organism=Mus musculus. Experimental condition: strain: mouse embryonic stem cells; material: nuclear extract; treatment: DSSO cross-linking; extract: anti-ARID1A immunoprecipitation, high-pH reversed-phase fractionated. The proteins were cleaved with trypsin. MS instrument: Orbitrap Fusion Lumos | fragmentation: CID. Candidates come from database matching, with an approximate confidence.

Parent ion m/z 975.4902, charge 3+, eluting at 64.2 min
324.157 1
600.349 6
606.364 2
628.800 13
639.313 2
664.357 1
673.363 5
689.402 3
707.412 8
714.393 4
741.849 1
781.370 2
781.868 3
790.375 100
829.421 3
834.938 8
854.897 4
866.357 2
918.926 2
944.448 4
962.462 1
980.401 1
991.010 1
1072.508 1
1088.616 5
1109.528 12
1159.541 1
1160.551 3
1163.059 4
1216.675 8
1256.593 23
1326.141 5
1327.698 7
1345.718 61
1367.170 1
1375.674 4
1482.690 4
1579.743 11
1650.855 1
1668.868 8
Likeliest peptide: ELLHITPGGGLQEPPEPSQDDNPTQVR - 0.99
Mods: none; Error: +6.0 ppm; Protein: Protein Shroom2 (Shroom2, A2ALU4); Location: 452-478; Residues whose order the peaks leave open: E1-I5, P7-L11, P15-E16, P23-Q25
Marked peaks:
- 600.349: y5
- 714.393: y6
- 829.421: y7
- 944.448: y8
- 1072.508: y9
- 1159.541: y10
- 1256.593: y11
- 628.800: y11^2
- 1482.690: y13
- 741.849: y13^2
- 1579.743: y14
- 790.375: y14^2
- 854.897: y15^2
- 918.926: y16^2
- 1109.528: y21^2
- 606.364: b5
- 707.412: b6
- 1088.616: b11
- 1216.675: b12
- 1345.718: b13
- 673.363: b13^2
- 1668.868: b16
- 834.938: b16^2
- 991.010: b19^2
- 1163.059: b22^2
- 1326.141: b25^2
- 1375.674: b26^2
- 781.370: y14-H2O^2
- 781.868: y14-NH3^2
- 689.402: b6-H2O
- 1327.698: b13-H2O
- 664.357: b13-H2O^2
- 1650.855: b16-H2O
- 1367.170: b26-NH3^2
- 324.157: internal EPP